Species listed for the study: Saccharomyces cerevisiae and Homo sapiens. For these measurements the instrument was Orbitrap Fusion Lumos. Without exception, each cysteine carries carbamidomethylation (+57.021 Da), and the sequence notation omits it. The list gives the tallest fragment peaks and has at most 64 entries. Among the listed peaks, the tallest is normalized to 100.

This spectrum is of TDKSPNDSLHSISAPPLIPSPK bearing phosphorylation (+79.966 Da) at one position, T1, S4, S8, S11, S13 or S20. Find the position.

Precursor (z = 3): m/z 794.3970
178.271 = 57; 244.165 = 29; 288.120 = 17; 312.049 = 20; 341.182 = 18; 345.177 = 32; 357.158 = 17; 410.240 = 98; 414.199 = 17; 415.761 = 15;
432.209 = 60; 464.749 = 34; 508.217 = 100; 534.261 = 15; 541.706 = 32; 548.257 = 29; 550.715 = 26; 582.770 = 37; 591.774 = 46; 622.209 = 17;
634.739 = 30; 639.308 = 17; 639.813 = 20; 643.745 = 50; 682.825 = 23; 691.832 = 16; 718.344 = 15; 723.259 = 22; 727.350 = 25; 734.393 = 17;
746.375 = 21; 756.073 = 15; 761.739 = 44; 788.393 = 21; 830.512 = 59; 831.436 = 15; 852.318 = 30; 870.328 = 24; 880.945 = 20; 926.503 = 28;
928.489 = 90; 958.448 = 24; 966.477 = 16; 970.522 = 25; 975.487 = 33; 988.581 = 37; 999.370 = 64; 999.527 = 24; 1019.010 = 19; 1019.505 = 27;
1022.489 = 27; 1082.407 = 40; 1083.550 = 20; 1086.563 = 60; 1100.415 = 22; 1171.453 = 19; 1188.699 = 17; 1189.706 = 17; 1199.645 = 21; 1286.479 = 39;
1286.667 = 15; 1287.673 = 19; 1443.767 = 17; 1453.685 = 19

The modification resides on S20; written in full, TDKSPNDSLHSISAPPLIPS(+79.97)PK. Putting the modification on S20 matches y(8)^2 at 464.749, y(4) at 508.217 and b(14)^2 at 727.350; putting it on S13 does not. The ion evidence from y(4) at 508.217, b(11)^2 at 591.774 and y(10) at 1086.563 matches a modified S20 and not a modification on S11. y(4) at 508.217, b(11)^2 at 591.774 and y(10) at 1086.563 can be matched with the modification on S20, but not with it on S8.

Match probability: 99%
Peaks accounted for: 244.165 is y(2), 345.177 is b(3), 410.240 is y(4)-H3PO4, 414.199 is b(4)-H2O, 415.761 is y(8)-H3PO4^2, 432.209 is b(4), 464.749 is y(8)^2, 508.217 is y(4), 548.257 is b(10)^2, 582.770 is b(11)-H2O^2, 591.774 is b(11)^2, 639.308 is b(12)-H2O^2, 639.813 is b(12)-H2O^2 13C, 682.825 is b(13)-H2O^2, 691.832 is b(13)^2, 718.344 is b(14)-H2O^2, 727.350 is b(14)^2, 734.393 is y(6), 761.739 is parent-H3PO4^3, 788.393 is parent-H2O^3, 830.512 is y(8)-H3PO4, 831.436 is y(7), 880.945 is b(17)^2, 926.503 is y(18)-H3PO4^2, 928.489 is y(8), 958.448 is b(9), 966.477 is y(18)-H2O^2, 975.487 is y(18)^2, 988.581 is y(10)-H3PO4, 999.527 is y(9), 1019.010 is y(19)^2, 1019.505 is y(19)^2 13C, 1086.563 is y(10), 1188.699 is y(12)-H3PO4, 1189.706 is y(12)-H3PO4 13C, 1199.645 is y(11), 1286.667 is y(12), 1287.673 is y(12) 13C, 1453.685 is b(14)